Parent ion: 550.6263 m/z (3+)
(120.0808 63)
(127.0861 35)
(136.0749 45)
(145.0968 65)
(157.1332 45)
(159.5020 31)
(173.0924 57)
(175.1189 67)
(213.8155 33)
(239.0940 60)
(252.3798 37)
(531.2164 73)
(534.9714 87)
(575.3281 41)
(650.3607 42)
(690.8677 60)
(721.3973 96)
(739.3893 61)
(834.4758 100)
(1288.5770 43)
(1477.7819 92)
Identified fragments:
m/z 175.12: y1 +R
m/z 650.36: y5
m/z 721.40: y6 +A
m/z 834.48: y7 +L
m/z 690.87: y12++
m/z 1477.78: y13 +P
m/z 739.39: y13++
m/z 173.09: b2 +AT
m/z 145.10: a2
m/z 531.22: PFGND internal
m/z 120.08: imm F
Best candidate: ATPFGNDLLAEFAKR - 0.90
PTMs: none; Explained intensity: 63%; Bond coverage: 6 of 14; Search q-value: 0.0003; Neutral mass: 1648.857 Da; Order not fixed by the main ion series: A1-T2, F4-L8, E11-K14

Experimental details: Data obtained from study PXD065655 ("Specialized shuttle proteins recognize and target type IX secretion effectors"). Source organism: Flavobacterium johnsoniae. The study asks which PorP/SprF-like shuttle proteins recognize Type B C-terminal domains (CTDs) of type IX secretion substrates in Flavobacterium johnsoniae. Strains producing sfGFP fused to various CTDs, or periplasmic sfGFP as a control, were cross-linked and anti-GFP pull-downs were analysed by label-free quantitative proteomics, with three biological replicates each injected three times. Recorded for this sample: strain: CJ1827 (streptomycin-resistant derivative of ATCC 17061); material: cell lysate; medium: Casitone Yeast Extract (CYE); extract: anti-GFP co-immunoprecipitation after DSSO cross-linking. Enzyme: trypsin. Instrument: Q Exactive Plus. The peak lists were processed by MaxQuant, which moves fragments of known charge to their 1+ m/z.